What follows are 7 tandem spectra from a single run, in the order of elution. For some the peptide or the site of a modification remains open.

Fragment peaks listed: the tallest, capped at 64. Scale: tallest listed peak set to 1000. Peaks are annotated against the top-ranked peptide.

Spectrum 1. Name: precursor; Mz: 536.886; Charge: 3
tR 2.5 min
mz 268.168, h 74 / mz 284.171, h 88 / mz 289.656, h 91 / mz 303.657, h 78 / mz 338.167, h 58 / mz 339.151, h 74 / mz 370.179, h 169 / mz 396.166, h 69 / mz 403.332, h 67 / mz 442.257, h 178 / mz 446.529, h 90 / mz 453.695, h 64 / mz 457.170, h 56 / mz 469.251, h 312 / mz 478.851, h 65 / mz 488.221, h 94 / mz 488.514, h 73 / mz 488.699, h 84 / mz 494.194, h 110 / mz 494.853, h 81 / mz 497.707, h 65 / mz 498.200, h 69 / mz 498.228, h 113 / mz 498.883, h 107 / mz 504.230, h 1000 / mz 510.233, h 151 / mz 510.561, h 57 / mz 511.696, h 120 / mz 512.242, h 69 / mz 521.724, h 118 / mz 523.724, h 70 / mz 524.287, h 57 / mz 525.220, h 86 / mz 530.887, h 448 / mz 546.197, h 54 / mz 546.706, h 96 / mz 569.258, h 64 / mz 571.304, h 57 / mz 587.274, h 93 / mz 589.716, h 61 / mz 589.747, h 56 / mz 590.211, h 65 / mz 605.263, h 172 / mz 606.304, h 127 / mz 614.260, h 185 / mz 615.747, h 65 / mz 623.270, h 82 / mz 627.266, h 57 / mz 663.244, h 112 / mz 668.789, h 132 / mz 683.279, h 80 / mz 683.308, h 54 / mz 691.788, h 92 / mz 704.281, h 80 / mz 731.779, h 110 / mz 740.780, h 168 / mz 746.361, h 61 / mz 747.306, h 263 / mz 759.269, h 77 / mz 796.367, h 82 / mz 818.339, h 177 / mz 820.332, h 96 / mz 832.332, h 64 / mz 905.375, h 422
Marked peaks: y2 +HK 284.171 | y5 +SSE 587.274 | y6 +C(+57.02) 747.306 | y7 +A 818.339 | y8 +S 905.375 | y9++ +H 521.724 | b6 704.281 | b7++ +S 396.166 | b9++ +AC(+57.02) 511.696 | b12++ +SSE 663.244 | b13++ +H 731.779 | y5-H2O 569.258 | b4-H3PO4 370.179 | b5-H3PO4 469.251 | b6-H3PO4 606.304 | b6-H3PO4++ 303.657 | b10-NH3++ 546.706 | b11-H2O++ 589.716 | b11-NH3++ 590.211 | b12-H3PO4++ 614.260 | parent-H3PO4+++ 504.230 | parent-H2O+++ 530.887
Leading candidate: S(+79.97)RGSVHSAC(+57.02)SSEHK (confidence 55%); else SRGS(+79.97)VHSAC(+57.02)SSEHK (confidence 45%)
Protein's organism: Homo sapiens

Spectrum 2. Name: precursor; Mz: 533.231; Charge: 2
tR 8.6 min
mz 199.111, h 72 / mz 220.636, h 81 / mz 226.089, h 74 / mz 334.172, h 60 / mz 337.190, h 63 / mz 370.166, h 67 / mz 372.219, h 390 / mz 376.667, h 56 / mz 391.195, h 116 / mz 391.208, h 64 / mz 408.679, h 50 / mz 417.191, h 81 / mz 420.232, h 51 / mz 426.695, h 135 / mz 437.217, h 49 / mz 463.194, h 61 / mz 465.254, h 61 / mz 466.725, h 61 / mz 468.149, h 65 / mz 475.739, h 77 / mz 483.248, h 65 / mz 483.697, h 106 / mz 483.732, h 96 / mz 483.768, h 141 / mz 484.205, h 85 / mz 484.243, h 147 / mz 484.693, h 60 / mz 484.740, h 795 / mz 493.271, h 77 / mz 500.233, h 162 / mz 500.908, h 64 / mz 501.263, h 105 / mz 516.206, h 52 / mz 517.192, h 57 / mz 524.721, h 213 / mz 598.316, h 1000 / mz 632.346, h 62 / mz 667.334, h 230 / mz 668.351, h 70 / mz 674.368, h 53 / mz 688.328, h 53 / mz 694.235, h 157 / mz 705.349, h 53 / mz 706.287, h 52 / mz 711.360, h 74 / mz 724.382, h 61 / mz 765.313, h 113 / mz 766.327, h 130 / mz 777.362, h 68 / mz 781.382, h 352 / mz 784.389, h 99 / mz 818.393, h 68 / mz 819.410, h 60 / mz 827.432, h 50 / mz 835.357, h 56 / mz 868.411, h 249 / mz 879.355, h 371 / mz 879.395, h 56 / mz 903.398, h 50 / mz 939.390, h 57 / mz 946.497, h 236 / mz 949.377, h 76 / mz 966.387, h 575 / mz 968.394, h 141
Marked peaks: y3 +PQK 372.219 | y4 +E 501.263 | y5 +P 598.316 | y6 +S(+79.97) 765.313 | y7 +N 879.355 | y8 +S 966.387 | y8++ 483.697 | b4 468.149 | b6 +PE 694.235 | y4-H2O 483.248 | y6-H3PO4 667.334 | y6-H3PO4++ 334.172 | y7-H3PO4 781.382 | y7-H3PO4++ 391.195 | y8-H3PO4 868.411 | b4-H3PO4 370.166 | parent-H3PO4++ 484.243 | parent-NH3++ 524.721
Leading candidate: VSNS(+79.97)PEPQK (confidence 99%)
Share of listed intensity explained: 51%
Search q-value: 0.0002
Protein's organism: Homo sapiens

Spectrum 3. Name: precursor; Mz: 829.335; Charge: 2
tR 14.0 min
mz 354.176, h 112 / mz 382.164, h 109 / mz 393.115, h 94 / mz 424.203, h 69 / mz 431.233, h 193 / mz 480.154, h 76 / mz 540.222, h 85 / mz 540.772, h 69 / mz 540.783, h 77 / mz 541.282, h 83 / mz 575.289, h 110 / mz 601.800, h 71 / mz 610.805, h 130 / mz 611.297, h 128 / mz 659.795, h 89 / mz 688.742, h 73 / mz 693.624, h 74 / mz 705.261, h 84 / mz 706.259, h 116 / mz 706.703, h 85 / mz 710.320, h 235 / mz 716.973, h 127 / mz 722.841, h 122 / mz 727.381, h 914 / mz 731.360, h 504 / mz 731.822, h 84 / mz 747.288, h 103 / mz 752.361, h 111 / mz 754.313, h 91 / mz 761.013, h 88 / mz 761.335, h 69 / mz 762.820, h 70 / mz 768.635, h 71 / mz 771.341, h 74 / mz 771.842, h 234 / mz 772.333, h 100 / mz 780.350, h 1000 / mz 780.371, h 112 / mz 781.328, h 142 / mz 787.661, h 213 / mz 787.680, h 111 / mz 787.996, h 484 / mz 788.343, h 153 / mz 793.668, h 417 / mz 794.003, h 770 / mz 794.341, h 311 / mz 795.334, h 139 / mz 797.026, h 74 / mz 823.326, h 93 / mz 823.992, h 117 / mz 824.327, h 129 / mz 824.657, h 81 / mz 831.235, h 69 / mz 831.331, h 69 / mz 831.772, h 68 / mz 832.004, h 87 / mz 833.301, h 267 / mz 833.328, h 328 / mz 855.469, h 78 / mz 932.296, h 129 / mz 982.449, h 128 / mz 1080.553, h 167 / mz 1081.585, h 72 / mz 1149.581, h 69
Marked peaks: y3 +QQR 431.233 | y6 +PQA 727.381 | y9 +PQQ 1080.553 | y9++ 540.783 | y11++ +AS(+79.97) 659.795 | y12++ +T 710.320 | y10-H3PO4 1149.581 | y10-H3PO4++ 575.289 | y11-H3PO4++ 610.805 | b4-H2O 393.115 | b5-H3PO4 480.154 | b7-H3PO4 705.261 | b8-H3PO4 833.328 | parent-H3PO4++ 780.350 | int. PQQ 354.176 | y9++ 13C 541.282
Leading candidate: S(+79.97)ATAS(+79.97)PQQPQAQQR (confidence 95%)
Share of listed intensity explained: 35%

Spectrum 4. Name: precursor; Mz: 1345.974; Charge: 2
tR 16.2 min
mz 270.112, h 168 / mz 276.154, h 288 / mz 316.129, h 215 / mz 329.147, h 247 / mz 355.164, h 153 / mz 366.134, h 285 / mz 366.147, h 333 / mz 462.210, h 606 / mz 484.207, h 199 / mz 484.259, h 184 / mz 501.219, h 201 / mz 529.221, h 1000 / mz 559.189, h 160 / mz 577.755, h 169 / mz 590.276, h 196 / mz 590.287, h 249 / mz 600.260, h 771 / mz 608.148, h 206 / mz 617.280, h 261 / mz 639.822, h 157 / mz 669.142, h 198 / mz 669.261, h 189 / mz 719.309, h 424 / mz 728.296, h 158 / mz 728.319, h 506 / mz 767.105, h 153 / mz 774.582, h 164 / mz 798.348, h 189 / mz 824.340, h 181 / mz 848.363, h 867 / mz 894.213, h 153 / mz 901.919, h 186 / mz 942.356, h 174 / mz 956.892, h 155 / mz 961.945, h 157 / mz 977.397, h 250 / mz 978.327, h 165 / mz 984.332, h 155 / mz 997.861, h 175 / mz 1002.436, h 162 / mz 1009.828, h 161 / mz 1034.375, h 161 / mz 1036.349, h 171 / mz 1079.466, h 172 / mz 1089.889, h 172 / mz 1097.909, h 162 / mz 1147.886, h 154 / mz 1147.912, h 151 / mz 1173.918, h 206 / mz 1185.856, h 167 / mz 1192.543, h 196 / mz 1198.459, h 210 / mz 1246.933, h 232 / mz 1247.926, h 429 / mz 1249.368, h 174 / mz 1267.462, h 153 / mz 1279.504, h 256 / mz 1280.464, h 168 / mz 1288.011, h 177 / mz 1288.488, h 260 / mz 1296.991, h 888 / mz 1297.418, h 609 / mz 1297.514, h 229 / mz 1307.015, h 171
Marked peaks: y2 +EK 276.154 | y4 +GE 462.210 | y5 +Q 590.276 | y6 +E 719.309 | y7 +E 848.363 | y8 +E 977.397 | b3 +AQE 329.147 | b5 +AE 529.221 | b6 +A 600.260 | b7 +Q 728.319 | parent-H3PO4++ 1296.991
Leading candidate: AQEAEAQS(+79.97)EDDDEDTEEEQGEEK (confidence 55%); else AQEAEAQSEDDDEDT(+79.97)EEEQGEEK (confidence 35%)
Protein's organism: Homo sapiens

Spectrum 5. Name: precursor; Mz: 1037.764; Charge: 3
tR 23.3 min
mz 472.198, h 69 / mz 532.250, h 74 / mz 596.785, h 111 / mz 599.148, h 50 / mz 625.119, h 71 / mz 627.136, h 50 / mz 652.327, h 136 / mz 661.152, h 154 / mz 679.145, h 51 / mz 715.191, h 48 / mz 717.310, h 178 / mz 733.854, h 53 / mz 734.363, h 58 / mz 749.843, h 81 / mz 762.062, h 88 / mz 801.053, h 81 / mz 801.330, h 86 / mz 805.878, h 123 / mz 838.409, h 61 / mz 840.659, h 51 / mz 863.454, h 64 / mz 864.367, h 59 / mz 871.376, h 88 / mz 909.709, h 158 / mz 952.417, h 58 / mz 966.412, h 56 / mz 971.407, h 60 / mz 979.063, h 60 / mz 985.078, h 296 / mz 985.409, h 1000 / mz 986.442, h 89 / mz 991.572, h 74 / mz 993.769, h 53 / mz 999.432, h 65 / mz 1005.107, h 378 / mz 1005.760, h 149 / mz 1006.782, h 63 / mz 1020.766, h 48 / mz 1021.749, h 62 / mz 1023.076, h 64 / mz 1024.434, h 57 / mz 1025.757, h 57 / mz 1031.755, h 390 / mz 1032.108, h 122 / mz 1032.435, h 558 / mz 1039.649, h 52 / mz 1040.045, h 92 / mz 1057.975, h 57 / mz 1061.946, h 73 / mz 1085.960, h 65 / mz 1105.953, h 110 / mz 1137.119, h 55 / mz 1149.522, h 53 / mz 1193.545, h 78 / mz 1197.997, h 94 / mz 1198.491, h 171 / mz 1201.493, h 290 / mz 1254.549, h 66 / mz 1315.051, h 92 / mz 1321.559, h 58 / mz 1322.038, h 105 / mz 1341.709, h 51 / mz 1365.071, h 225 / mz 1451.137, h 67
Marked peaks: y7 838.409 | y11++ 652.327 | y12++ +Y 733.854 | y14++ +SG 805.878 | y18++ 1061.946 | y21++ +GQS 1197.997 | y27+++ 985.078 | b5 472.198 | b8 +GTS 717.310 | y25-H3PO4++ 1315.051 | b11-H2O 971.407 | parent-H3PO4+++ 1005.107 | parent-H2O+++ 1031.755 | parent-NH3+++ 1032.108 | y27+++ 13C 985.409 | y21++ 13C 1198.491
Leading candidate: GTPESGTSGQSS(+79.97)DTESGYLQSHPQHSVDR (confidence 45%); else GTPESGTSGQS(+79.97)SDTESGYLQSHPQHSVDR (confidence 15%); else GTPESGTSGQSSDT(+79.97)ESGYLQSHPQHSVDR (confidence 15%)

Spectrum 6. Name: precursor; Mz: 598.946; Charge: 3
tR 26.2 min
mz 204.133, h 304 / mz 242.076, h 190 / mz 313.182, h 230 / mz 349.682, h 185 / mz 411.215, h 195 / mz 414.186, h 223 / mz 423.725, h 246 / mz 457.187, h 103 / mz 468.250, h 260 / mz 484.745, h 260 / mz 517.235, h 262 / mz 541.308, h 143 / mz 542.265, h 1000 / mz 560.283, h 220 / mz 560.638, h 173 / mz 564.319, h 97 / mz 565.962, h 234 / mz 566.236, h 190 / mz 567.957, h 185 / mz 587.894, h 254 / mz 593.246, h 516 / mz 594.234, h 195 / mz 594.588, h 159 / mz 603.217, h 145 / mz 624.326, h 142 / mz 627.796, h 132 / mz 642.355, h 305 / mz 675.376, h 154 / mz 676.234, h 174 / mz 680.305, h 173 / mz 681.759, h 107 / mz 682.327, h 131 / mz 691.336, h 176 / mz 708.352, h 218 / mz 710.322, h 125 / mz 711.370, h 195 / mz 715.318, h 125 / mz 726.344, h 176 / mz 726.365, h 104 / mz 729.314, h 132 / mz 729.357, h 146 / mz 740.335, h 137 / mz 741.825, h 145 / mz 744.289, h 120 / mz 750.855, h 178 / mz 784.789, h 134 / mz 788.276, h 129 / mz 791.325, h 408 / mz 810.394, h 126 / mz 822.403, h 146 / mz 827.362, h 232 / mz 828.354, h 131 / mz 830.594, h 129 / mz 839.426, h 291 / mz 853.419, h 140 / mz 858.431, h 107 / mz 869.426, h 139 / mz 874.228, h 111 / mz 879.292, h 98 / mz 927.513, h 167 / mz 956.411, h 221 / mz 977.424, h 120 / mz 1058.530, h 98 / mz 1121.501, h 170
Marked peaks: y6 740.335 | y7 +S 827.362 | y7++ 414.186 | y8 +E 956.411 | b4 542.265 | b6 +PS 726.344 | b7 +I 839.426 | b8++ +E 484.745 | y5-H3PO4 541.308 | y6-H3PO4 642.355 | y8-H3PO4 858.431 | y10-H3PO4 1058.530 | y12-H2O++ 682.327 | b6-H2O 708.352 | b7-NH3 822.403 | b7-H2O++ 411.215
Leading candidate: RQEQPSIESTS(+79.97)PISR (confidence 60%); else RQEQPSIESTSPIS(+79.97)R (confidence 35%)
Protein's organism: Homo sapiens

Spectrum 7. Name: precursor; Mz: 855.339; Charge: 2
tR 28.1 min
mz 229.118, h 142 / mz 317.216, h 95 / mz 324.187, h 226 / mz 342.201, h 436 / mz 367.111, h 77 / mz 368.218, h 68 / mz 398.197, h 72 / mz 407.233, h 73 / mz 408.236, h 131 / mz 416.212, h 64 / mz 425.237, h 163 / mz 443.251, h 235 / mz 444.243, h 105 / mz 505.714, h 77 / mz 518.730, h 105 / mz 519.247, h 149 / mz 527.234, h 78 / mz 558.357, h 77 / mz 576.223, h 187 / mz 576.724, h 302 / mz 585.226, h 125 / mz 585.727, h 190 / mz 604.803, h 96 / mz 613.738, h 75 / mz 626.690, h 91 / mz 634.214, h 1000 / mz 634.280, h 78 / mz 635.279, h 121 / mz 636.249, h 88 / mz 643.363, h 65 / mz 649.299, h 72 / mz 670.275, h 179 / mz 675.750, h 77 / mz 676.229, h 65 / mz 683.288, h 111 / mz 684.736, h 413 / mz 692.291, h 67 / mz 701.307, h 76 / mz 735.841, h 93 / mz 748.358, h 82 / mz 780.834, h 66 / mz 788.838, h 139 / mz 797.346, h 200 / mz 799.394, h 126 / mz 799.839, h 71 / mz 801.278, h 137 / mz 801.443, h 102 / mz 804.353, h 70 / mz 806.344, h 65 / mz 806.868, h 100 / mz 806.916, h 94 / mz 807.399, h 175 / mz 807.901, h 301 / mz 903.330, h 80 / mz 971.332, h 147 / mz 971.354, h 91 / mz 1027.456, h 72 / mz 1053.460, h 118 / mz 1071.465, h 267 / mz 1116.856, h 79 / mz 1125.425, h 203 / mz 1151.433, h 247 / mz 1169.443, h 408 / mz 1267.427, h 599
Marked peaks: y4 519.247 | y5 +D 634.280 | y6 +S(+79.97) 801.278 | y10 1267.427 | y10++ 634.214 | y11++ +T 684.736 | b2 +EV 229.118 | b3 +L 342.201 | b4 +T 443.251 | y7-H3PO4 804.353 | y8-H3PO4 971.354 | y10-H3PO4 1169.443 | y10-H3PO4++ 585.226 | y11-NH3++ 676.229 | y12-H3PO4++ 692.291 | b3-H2O 324.187 | b4-H2O 425.237 | parent-H3PO4++ 806.344
Leading candidate: EVLTPTS(+79.97)TS(+79.97)DNETR (confidence 80%); else EVLTPTS(+79.97)T(+79.97)SDNETR (confidence 5%); else EVLTPT(+79.97)STS(+79.97)DNETR (confidence 5%)
Protein's organism: Homo sapiens

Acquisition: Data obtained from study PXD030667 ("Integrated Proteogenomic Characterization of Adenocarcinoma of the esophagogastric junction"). The material is from Homo sapiens. Peptides were produced with trypsin as the protease. The mass spectrometer used for acquisition was autoflex.